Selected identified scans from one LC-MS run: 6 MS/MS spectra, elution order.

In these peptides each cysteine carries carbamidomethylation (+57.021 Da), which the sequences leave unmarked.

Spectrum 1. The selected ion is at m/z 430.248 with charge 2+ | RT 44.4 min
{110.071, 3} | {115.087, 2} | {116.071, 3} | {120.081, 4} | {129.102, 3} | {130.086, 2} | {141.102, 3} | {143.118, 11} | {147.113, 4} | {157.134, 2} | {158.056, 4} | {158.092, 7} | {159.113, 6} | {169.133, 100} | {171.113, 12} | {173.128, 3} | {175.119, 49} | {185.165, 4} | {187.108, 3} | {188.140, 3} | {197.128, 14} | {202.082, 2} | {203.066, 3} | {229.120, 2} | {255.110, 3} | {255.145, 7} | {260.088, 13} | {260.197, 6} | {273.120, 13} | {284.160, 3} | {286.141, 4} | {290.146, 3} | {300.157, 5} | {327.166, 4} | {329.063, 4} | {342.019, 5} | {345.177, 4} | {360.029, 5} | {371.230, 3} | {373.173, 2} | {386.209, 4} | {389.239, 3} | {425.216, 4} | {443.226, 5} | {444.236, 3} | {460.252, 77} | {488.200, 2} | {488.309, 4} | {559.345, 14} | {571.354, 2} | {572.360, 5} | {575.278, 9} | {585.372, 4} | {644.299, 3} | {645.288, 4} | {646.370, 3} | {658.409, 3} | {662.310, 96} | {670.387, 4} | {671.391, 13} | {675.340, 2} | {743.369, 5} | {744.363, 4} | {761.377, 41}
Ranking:
1. GGSVAVEIK [90%]
Protein's organism: Mycobacterium tuberculosis
What each peak is:
129.102,y1-H2O
130.086,y1-NH3
147.113,y1
202.082,b3
260.197,y2
371.230,y3-H2O
389.239,y3
488.309,y4
559.345,y5
658.409,y6

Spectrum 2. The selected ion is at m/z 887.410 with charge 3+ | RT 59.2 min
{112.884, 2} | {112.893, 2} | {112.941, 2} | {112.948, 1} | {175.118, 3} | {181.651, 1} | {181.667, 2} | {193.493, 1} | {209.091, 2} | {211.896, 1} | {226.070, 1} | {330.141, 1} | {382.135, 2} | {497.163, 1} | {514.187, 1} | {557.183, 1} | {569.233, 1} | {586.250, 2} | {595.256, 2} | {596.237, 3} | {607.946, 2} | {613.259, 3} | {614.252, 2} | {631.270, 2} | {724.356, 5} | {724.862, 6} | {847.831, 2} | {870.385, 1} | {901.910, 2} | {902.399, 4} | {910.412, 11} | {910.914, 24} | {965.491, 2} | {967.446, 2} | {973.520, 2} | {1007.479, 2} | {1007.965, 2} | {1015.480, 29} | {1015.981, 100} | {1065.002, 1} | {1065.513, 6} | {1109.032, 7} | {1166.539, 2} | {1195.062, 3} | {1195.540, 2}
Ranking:
1. GTNGDSVPIPCDTCGGRGEVQTVQR [90%]
Protein's organism: Mycobacterium tuberculosis
What each peak is:
175.118,y1
330.141,b4
514.187,b6-H2O
613.259,b7-H2O
631.270,b7
724.356,y13++
724.862,y13++ iso1
910.412,y16++
910.914,y16++ iso1
1015.480,y18++

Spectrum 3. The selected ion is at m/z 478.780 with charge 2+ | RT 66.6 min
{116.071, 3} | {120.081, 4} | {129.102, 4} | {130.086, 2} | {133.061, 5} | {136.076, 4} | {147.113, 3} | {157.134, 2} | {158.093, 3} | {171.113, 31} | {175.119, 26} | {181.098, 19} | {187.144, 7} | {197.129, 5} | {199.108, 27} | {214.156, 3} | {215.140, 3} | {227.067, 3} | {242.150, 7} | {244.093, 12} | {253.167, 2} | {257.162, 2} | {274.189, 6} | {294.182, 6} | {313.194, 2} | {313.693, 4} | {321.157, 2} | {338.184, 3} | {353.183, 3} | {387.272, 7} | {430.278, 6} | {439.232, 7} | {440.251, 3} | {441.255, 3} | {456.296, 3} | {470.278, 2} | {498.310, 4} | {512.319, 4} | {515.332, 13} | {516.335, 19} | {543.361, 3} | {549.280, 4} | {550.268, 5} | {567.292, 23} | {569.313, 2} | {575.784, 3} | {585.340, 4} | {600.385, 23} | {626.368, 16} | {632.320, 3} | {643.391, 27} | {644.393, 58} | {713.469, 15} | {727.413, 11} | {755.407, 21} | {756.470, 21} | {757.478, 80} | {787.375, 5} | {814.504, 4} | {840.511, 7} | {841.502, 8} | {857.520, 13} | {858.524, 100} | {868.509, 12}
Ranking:
1. DQIGLAIAR [90%]
Protein's organism: Mycobacterium tuberculosis
What each peak is:
158.093,y1-NH3
175.119,y1
227.067,b2-NH3
244.093,b2
430.278,y4
543.361,y5
600.385,y6
713.469,y7
Likely interfering peptide: PTIQQLVR/2 at m/z 477.79, with b2 199.108, y2 274.189, y3 387.272, b4 440.251, y4 515.332, y5 643.391, y6 756.470, y7 857.520

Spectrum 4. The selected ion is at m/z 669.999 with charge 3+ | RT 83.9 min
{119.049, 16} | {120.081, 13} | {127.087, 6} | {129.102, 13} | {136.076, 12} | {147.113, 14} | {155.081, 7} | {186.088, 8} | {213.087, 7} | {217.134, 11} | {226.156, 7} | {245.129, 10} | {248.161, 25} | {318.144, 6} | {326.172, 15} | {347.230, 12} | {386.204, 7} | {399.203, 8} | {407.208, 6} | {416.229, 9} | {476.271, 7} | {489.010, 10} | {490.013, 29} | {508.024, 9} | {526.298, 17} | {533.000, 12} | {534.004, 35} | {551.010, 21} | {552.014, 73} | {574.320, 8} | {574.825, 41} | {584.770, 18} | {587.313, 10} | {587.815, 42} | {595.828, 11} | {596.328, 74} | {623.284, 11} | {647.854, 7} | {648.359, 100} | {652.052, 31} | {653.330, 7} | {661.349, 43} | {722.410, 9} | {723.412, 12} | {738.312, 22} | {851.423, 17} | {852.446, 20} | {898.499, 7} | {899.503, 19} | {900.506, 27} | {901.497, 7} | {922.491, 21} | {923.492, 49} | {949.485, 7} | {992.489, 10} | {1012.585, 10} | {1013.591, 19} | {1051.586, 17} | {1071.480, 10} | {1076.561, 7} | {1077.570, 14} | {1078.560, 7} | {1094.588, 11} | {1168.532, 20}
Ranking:
1. ANVTANVVAPGYIDTDMTR [90%]
Protein's organism: Mycobacterium tuberculosis
What each peak is:
136.076,immonium Y
186.088,b2
386.204,b4
407.208,y3
584.770,y10++
623.284,y5
653.330,b7-NH3
738.312,y6
1071.480,y9
1168.532,y10

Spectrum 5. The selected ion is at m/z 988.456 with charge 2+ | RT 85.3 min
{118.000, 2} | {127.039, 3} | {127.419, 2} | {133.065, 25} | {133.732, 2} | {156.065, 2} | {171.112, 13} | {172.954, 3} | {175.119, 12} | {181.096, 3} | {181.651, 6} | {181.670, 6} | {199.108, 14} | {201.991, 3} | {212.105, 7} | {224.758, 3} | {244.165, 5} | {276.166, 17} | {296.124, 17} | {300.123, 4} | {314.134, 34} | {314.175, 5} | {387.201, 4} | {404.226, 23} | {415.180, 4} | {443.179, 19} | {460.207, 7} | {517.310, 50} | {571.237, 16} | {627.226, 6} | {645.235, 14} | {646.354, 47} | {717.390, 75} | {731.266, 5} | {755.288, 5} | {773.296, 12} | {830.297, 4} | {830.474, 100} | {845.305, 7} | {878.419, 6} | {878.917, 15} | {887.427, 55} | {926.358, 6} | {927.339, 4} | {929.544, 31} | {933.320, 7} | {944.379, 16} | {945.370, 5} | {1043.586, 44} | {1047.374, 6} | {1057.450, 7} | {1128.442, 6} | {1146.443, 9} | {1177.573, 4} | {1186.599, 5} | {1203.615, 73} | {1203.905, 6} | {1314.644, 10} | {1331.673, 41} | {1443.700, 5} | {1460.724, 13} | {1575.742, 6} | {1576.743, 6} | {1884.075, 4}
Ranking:
1. SDPTDEQCNVLAELQTR [99%]
Protein's organism: Mycobacterium tuberculosis
What each peak is:
171.112,internal PT-CO
175.119,y1
181.096,internal PT-H2O
199.108,internal PT
276.166,y2
296.124,internal DPT-H2O
300.123,b3
314.134,internal DPT
387.201,y3-NH3
404.226,y3
443.179,internal PTDE
517.310,y4
571.237,internal PTDEQ
627.226,b6-H2O
645.235,b6
646.354,y5
717.390,y6
731.266,internal PTDEQC
755.288,b7-H2O
773.296,b7
830.474,y7
878.419,y15-H2O++
878.917,y15-NH3++
887.427,y15++
929.544,y8
933.320,b8
1043.586,y9
1047.374,b9
1128.442,b10-H2O
1146.443,b10
1186.599,y10-NH3
1203.615,y10
1314.644,y11-NH3
1331.673,y11
1443.700,y12-NH3
1460.724,y12
1575.742,y13
1576.743,y13 iso1

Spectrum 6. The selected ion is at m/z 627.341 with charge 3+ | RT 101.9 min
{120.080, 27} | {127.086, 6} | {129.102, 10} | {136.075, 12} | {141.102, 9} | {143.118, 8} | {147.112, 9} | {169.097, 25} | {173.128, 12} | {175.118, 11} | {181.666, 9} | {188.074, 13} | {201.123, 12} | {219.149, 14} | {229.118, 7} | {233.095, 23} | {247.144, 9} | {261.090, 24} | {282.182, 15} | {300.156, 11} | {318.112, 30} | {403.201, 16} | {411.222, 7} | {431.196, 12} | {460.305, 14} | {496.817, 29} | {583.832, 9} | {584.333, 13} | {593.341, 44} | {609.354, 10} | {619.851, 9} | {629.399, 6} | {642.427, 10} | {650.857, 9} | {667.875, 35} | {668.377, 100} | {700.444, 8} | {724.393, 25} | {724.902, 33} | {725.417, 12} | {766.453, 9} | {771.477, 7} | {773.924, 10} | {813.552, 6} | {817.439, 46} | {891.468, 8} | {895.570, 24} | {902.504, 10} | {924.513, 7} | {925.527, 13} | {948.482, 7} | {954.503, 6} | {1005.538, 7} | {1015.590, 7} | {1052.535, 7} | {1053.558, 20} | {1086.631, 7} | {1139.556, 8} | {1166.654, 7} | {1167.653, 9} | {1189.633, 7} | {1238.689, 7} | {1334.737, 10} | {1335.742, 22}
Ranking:
1. VFSVFDGPIVDRPLYR [90%]
Protein's organism: Mycobacterium tuberculosis
What each peak is:
120.080,immonium F
136.075,immonium Y
175.118,y1
219.149,a2
247.144,b2
584.333,y10-H2O++
593.341,y10++
650.857,y11++
724.393,y12++
773.924,y13++
817.439,y14++
1167.653,y10-H2O
Likely interfering peptide: MEGIIPAIESAHAVAGALK/3 at m/z 626.68, with y1 147.112, b2 261.090, b3 318.112, b4 431.196, y7 629.399, y8 766.453, b9 954.503, y12 1166.654, y14 1334.737

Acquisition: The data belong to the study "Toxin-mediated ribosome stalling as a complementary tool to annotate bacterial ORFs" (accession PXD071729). Sample: Mycobacterium tuberculosis H37Rv. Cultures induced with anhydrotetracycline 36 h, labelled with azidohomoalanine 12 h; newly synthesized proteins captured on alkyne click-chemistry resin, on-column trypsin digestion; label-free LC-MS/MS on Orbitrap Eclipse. Proteins were cut into peptides with trypsin. Which instrument? Orbitrap Eclipse.